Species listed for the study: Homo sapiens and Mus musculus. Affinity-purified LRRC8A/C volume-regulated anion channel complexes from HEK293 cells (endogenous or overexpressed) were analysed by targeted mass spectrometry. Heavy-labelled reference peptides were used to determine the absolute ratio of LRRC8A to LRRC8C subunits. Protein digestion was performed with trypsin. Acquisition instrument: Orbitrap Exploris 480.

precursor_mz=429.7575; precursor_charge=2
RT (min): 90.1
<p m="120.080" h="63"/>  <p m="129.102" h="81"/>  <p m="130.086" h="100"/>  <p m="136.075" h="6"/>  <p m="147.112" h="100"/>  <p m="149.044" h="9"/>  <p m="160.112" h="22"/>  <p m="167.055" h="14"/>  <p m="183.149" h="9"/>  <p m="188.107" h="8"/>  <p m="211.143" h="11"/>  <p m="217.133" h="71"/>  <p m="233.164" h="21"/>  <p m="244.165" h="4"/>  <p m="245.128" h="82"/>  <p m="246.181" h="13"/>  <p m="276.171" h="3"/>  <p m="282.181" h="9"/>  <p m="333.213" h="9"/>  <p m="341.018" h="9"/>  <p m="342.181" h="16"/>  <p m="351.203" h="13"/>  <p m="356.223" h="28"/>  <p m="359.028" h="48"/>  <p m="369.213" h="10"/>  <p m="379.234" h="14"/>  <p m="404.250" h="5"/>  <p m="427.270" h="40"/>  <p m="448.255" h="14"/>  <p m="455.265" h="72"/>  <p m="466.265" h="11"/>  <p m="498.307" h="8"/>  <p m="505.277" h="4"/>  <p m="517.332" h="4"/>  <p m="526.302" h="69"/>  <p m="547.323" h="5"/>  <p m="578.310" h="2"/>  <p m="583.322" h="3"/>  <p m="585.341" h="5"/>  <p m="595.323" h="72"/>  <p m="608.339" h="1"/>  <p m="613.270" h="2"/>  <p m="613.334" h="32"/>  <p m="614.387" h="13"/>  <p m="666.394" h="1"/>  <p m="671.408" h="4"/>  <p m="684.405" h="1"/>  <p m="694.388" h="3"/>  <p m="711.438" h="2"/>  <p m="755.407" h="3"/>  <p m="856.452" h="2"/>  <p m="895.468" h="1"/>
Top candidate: FPLPAVSK
ID confidence: 70%
Other contenders: FPLPASVK 20%
The order of two neighbouring residues is in doubt.
Annotated peaks, taking the likeliest candidate:
<p m="120.080" h="63"/> [immonium F]  <p m="129.102" h="81"/> [y1-H2O+]  <p m="130.086" h="100"/> [y1-NH3+]  <p m="136.075" h="6"/> [none]  <p m="147.112" h="100"/> [y1+]  <p m="149.044" h="9"/> [none]  <p m="160.112" h="22"/> [none]  <p m="167.055" h="14"/> [none]  <p m="183.149" h="9"/> [internal-PL-CO]  <p m="188.107" h="8"/> [none]  <p m="211.143" h="11"/> [internal-PL]  <p m="217.133" h="71"/> [a2+]  <p m="233.164" h="21"/> [none]  <p m="244.165" h="4"/> [none]  <p m="245.128" h="82"/> [b2+]  <p m="246.181" h="13"/> [none]  <p m="276.171" h="3"/> [none]  <p m="282.181" h="9"/> [internal-LPA]  <p m="333.213" h="9"/> [y3+]  <p m="341.018" h="9"/> [none]  <p m="342.181" h="16"/> [none]  <p m="351.203" h="13"/> [none]  <p m="356.223" h="28"/> [y7++]  <p m="359.028" h="48"/> [none]  <p m="369.213" h="10"/> [none]  <p m="379.234" h="14"/> [internal-PLPA]  <p m="404.250" h="5"/> [y4+]  <p m="427.270" h="40"/> [a4+]  <p m="448.255" h="14"/> [none]  <p m="455.265" h="72"/> [b4+]  <p m="466.265" h="11"/> [none]  <p m="498.307" h="8"/> [a5+]  <p m="505.277" h="4"/> [none]  <p m="517.332" h="4"/> [none]  <p m="526.302" h="69"/> [b5+]  <p m="547.323" h="5"/> [none]  <p m="578.310" h="2"/> [none]  <p m="583.322" h="3"/> [none]  <p m="585.341" h="5"/> [none]  <p m="595.323" h="72"/> [none]  <p m="608.339" h="1"/> [none]  <p m="613.270" h="2"/> [none]  <p m="613.334" h="32"/> [none]  <p m="614.387" h="13"/> [y6+]  <p m="666.394" h="1"/> [none]  <p m="671.408" h="4"/> [none]  <p m="684.405" h="1"/> [none]  <p m="694.388" h="3"/> [b7-H2O+]  <p m="711.438" h="2"/> [y7+]  <p m="755.407" h="3"/> [none]  <p m="856.452" h="2"/> [none]  <p m="895.468" h="1"/> [none]